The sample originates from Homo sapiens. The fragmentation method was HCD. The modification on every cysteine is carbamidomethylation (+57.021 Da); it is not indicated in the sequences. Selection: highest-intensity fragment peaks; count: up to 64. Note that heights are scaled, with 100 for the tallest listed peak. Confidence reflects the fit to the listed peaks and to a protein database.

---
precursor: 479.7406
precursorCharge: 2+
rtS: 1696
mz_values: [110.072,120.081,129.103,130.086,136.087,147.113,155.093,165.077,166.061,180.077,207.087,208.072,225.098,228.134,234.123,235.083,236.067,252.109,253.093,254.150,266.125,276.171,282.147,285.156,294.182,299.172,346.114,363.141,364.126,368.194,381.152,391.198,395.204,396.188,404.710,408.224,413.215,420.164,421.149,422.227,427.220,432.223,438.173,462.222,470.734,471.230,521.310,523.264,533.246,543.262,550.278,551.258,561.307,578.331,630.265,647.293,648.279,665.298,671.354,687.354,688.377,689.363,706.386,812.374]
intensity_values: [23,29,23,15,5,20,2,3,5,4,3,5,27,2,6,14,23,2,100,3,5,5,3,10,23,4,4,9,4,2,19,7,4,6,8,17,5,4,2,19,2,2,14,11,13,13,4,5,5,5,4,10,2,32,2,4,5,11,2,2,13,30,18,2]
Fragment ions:
147.113 → y1
294.182 → y2
408.224 → y3
521.310 → y4
578.331 → y5
706.386 → y6
422.227 → y7++
253.093 → b2
381.152 → b3
438.173 → b4
551.258 → b5
665.298 → b6
812.374 → b7
129.103 → y1-H2O
130.086 → y1-NH3
276.171 → y2-H2O
391.198 → y3-NH3
561.307 → y5-NH3
689.363 → y6-NH3
235.083 → b2-H2O
363.141 → b3-H2O
364.126 → b3-NH3
420.164 → b4-H2O
421.149 → b4-NH3
533.246 → b5-H2O
647.293 → b6-H2O
648.279 → b6-NH3
225.098 → a2
523.264 → a5
470.734 → prec-H2O++
471.230 → prec-NH3++
228.134 → internal-IN
266.125 → internal-HQ
285.156 → internal-GIN
299.172 → internal-QGI
413.215 → internal-QGIN
432.223 → internal-GINF
110.072 → immonium H
120.081 → immonium F
Possible sequences:
* DHQGINFK (0.99)
Elemental formula: C42H63N13O13
Calculated mass: 957.4668 Da
Error: -0.2 ppm
Bonds covered: 7 of 7
Source protein: Paired amphipathic helix protein Sin3a (SIN3A, Q96ST3)
Position in protein: 730-737
Precursor neutral mass: 957.467 Da
Residues whose order the peaks leave open: none